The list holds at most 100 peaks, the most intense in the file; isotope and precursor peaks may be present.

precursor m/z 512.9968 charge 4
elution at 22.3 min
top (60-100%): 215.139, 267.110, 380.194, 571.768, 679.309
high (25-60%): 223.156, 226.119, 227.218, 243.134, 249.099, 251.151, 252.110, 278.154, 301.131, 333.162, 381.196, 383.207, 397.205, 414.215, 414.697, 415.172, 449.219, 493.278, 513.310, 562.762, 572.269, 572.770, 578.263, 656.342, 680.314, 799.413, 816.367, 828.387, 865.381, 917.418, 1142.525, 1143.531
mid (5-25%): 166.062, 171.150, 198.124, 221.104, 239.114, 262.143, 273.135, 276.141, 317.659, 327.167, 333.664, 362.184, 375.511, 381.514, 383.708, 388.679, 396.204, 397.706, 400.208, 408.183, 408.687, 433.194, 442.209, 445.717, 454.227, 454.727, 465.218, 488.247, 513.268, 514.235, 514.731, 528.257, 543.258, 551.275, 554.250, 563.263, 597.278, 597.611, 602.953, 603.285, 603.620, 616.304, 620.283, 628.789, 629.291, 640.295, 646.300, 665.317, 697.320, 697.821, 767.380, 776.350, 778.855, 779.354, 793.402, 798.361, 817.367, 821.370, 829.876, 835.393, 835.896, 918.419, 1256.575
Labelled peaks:
int. PQ-CO	198.124
a2	215.139
int. TH-H2O	221.104
int. HL-CO	223.156
int. PQ	226.119
int. TH	239.114
b2	243.134
int. EH-H2O	249.099
int. HL	251.151
int. HN	252.110
int. EH	267.110
int. YH-CO	273.135
y2	278.154
int. YH	301.131
int. PQT	327.167
b3-H2O	362.184
b3	380.194
b3 iso1	381.196
y10(3+)	381.514
b6(2+)	397.205
b6(2+) iso1	397.706
int. HLY	414.215
int. YHN	415.172
b7-NH3(2+)	445.717
y4	449.219
b7(2+)	454.227
b7(2+) iso1	454.727
y12(3+)	465.218
b4	493.278
y9-NH3(2+)	514.731
int. LYHN	528.257
int. EHLY	543.258
int. HLYH	551.275
y10-H2O(2+)	562.762
y10-H2O(2+) iso1	563.263
y10(2+)	571.768
y10(2+) iso1	572.269
y10(2+) iso2	572.770
y5	578.263
y15(3+)	602.953
y15(3+) iso1	603.285
y15(3+) iso2	603.620
y11(2+)	628.789
y11(2+) iso1	629.291
b5	656.342
y6	679.309
y6 iso1	680.314
y12(2+)	697.320
y12(2+) iso1	697.821
y13(2+)	778.855
y13(2+) iso1	779.354
b6	793.402
y7-H2O	798.361
y7	816.367
y7 iso1	817.367
y14(2+)	835.393
y14(2+) iso1	835.896
y8	917.418
y8 iso1	918.419
y10	1142.525
y10 iso1	1143.531
y11	1256.575
Best hit: IEHLYHNPQTHTEGNMK (very high)
Theoretical neutral mass: 2047.9534 Da
Precursor mass error: +2.3 ppm
Intensity explained: 70%
Backbone bonds with an ion: 12 of 16
Taxon: Danio rerio
Observed mass: 2047.958 Da

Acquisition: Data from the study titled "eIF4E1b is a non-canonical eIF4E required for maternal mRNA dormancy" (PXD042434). The sample was prepared from Danio rerio. Anti-GFP agarose immunoprecipitation from oocyte or embryo lysates, on-bead tryptic digestion; nanoLC (PepMap C18, 120 min gradient) on Orbitrap Exploris 480 or Orbitrap Eclipse with FAIMS, data-dependent acquisition. The digest was prepared with trypsin. The technique used to fragment the peptides was HCD.